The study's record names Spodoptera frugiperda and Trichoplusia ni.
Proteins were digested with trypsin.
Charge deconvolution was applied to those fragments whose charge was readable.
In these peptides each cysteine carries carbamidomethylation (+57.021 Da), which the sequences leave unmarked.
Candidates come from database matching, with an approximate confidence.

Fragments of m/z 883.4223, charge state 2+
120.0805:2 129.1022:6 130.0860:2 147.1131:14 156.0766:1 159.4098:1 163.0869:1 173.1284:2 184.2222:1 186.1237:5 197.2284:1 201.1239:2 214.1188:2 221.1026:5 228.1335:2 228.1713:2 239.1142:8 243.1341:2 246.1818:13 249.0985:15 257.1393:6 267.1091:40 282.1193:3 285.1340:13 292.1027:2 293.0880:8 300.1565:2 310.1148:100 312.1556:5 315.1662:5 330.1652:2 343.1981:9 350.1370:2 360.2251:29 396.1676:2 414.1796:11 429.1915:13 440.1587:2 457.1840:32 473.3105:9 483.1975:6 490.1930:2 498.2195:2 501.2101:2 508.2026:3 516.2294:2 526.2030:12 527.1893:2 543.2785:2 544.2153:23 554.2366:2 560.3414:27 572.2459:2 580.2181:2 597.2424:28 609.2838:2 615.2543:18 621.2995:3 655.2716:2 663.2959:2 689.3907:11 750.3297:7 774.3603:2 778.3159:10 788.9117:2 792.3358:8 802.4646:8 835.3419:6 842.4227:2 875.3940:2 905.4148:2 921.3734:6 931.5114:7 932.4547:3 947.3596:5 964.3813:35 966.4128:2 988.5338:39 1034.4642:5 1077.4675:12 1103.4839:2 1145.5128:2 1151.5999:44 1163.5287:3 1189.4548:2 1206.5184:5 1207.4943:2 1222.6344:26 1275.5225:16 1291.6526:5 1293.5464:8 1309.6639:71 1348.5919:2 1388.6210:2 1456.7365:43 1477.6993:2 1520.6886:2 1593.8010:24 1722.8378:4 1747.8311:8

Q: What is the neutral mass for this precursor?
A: In daltons, 1764.830, from (m/z − 1.00728) × 2.

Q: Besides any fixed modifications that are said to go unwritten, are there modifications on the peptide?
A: Yes, the following: carbamylation on the N-terminus.

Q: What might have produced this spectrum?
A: (carb)-EHFSAYGEIESINVK
Certainty: 90%
Competing matches: none

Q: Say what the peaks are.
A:
| m/z | ion |
|---|---|
| 120.08 | F immonium |
| 129.10 | y1-18 |
| 130.09 | y1-17 |
| 147.11 | y1 |
| 173.13 | internal-SI-28 |
| 186.12 | internal-NV-28 |
| 201.12 | internal-SI |
| 214.12 | internal-NV |
| 228.13 | internal-IN |
| 228.17 | y2-18 |
| 243.13 | internal-EI |
| 246.18 | y2 |
| 257.14 | internal-HF-28 |
| 282.12 | a2 |
| 285.13 | internal-HF |
| 292.10 | b2-18 |
| 300.16 | internal-GEI |
| 310.11 | b2 |
| 312.16 | internal-IES-18 |
| 315.17 | internal-SIN |
| 330.17 | internal-IES |
| 343.20 | y3-17 |
| 350.14 | internal-YGE |
| 360.23 | y3 |
| 429.19 | a3 |
| 457.18 | b3 |
| 473.31 | y4 |
| 526.20 | b4-18 |
| 544.22 | b4 |
| 560.34 | y5 |
| 597.24 | b5-18 |
| 615.25 | b5 |
| 689.39 | y6 |
| 778.32 | b6 |
| 802.46 | y7 |
| 835.34 | b7 |
| 931.51 | y8 |
| 964.38 | b8 |
| 988.53 | y9 |
| 1077.47 | b9 |
| 1151.60 | y10 |
| 1206.52 | b10 |
| 1222.63 | y11 |
| 1275.52 | b11-18 |
| 1291.65 | y12-18 |
| 1293.55 | b11 |
| 1309.66 | y12 |
| 1388.62 | b12-18 |
| 1456.74 | y13 |
| 1520.69 | b13 |
| 1593.80 | y14 |

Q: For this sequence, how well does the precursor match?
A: Calculated m/z: 883.4232; error: -1.0 ppm.

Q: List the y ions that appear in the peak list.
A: y1, y2, y3, y4, y5, y6, y7, y8, y9, y10, y11, y12, y13 and y14.

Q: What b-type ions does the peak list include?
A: b2, b3, b4, b5, b6, b7, b8, b9, b10, b11 and b13.